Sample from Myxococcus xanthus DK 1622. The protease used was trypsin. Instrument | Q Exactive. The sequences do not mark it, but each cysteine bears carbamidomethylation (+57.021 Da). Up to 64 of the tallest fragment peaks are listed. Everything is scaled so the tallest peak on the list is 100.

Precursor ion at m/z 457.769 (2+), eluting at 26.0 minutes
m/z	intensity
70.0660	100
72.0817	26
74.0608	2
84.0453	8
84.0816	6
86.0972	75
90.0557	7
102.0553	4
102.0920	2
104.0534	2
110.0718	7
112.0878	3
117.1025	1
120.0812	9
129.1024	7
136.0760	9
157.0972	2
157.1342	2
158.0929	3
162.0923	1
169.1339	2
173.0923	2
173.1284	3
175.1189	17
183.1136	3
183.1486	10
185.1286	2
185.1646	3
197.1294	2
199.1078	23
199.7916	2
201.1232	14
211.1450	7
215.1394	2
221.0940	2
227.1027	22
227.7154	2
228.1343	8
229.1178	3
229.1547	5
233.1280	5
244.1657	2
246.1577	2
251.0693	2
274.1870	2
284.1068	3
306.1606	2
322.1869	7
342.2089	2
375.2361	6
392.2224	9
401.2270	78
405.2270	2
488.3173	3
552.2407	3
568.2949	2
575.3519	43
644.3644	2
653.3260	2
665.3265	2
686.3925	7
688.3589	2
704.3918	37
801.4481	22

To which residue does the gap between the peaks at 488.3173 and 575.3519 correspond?
Gap 87.0346: serine (S), residue mass 87.0320.

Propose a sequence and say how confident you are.
LPESLTVR (99%)

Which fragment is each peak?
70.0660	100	imm P
72.0817	26	imm V
74.0608	2	imm T
84.0453	8	imm E-H2O
84.0816	6	unknown
86.0972	75	imm L/I
90.0557	7	unknown
102.0553	4	imm E
102.0920	2	unknown
104.0534	2	unknown
110.0718	7	unknown
112.0878	3	imm R-NH3
117.1025	1	unknown
120.0812	9	unknown
129.1024	7	unknown
136.0760	9	unknown
157.0972	2	unknown
157.1342	2	unknown
158.0929	3	y1-NH3
162.0923	1	unknown
169.1339	2	unknown
173.0923	2	unknown
173.1284	3	int SL-CO
175.1189	17	y1
183.1136	3	int SL-H2O
183.1486	10	a2
185.1286	2	unknown
185.1646	3	unknown
197.1294	2	int LT-H2O
199.1078	23	int PE-CO
199.7916	2	unknown
201.1232	14	int SL
211.1450	7	b2
215.1394	2	int LT
221.0940	2	unknown
227.1027	22	int PE
227.7154	2	unknown
228.1343	8	unknown
229.1178	3	unknown
229.1547	5	unknown
233.1280	5	unknown
244.1657	2	unknown
246.1577	2	unknown
251.0693	2	unknown
274.1870	2	y2
284.1068	3	unknown
306.1606	2	unknown
322.1869	7	unknown
342.2089	2	unknown
375.2361	6	y3
392.2224	9	y7-H2O^2
401.2270	78	y7^2
405.2270	2	unknown
488.3173	3	y4
552.2407	3	unknown
568.2949	2	unknown
575.3519	43	y5
644.3644	2	unknown
653.3260	2	unknown
665.3265	2	unknown
686.3925	7	unknown
688.3589	2	unknown
704.3918	37	y6
801.4481	22	y7